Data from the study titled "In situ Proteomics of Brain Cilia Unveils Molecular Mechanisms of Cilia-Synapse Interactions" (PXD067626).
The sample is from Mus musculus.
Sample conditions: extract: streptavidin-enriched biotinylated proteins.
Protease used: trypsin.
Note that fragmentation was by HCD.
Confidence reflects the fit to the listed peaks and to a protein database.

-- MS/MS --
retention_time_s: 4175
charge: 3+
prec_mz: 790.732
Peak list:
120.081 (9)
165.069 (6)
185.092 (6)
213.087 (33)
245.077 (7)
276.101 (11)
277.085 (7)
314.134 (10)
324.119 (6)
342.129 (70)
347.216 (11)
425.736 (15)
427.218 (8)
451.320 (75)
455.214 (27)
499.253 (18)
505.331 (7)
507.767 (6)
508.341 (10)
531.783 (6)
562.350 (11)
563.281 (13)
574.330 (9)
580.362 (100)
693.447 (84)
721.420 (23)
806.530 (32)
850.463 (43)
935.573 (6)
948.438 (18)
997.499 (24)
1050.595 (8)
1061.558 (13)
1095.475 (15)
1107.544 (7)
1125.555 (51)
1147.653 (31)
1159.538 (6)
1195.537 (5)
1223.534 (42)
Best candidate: (+304.21)-SLS(+79.97)FEM(+15.99)QPDELLEK(+304.21)
ID confidence: 0.95
Close rivals: (+304.21)-S(+79.97)LSFEM(+15.99)QPDELLEK(+304.21) (confidence 0.05)
The site of the modification is ambiguous.
Modifications: a TMTpro tag on the N-terminus, phosphorylation on S3, oxidation on M6 and a TMTpro tag on K14
Monoisotopic mass: 2369.1723 Da
Cleavages seen: 10 of 13
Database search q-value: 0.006
Interpreted peaks (first sequence): 120.081 [immonium F], 185.092 [internal PD-28], 213.087 [internal PD], 245.077 [internal DE], 276.101 [internal M(+15.99)Q], 277.085 [internal EM(+15.99)], 324.119 [internal PDE-18], 342.129 [internal PDE], 451.320 [y(1)], 455.214 [internal PDEL], 505.331 [b(2)], 562.350 [y(2)-18], 574.330 [y(7)^2], 580.362 [y(2)], 693.447 [y(3)], 721.420 [b(4)-98], 806.530 [y(4)], 850.463 [b(5)-98], 935.573 [y(5)], 948.438 [b(5)], 997.499 [b(6)-98], 1050.595 [y(6)], 1095.475 [b(6)], 1125.555 [b(7)-98], 1147.653 [y(7)], 1159.538 [b(7)-64], 1195.537 [a(7)], 1223.534 [b(7)]